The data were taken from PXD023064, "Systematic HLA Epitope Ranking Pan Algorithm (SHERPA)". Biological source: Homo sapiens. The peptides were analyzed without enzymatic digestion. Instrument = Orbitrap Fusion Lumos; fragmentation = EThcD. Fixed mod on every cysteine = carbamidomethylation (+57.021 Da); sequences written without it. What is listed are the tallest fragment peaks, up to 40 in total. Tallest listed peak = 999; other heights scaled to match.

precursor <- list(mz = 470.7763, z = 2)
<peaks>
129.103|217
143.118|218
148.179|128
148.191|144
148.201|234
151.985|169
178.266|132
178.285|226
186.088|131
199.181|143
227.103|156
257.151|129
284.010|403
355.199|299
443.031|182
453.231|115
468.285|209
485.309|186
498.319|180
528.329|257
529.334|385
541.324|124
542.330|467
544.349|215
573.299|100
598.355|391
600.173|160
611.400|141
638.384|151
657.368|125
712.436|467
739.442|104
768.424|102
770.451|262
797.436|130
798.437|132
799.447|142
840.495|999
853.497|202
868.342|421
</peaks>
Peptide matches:
#1 AVPEKIGQV, very strong, 99%
Chemical formula: C42H73N11O13 | Error: -0.9 ppm | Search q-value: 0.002 | From protein: Leucyl-cystinyl aminopeptidase (LNPEP, Q9UIQ6) | Location: 382-390 | Residues the ladder does not order: none
What each peak is: {"a2": 143.118, "internal PEK": 355.199, "internal PEKI": 468.285, "z5": 528.329, "z5+H": 529.334, "c5-H": 541.324, "c5": 542.330, "y5": 544.349, "b6": 638.384, "z6": 657.368, "c7": 712.436, "y7": 770.451, "c8": 840.495, "z8": 853.497}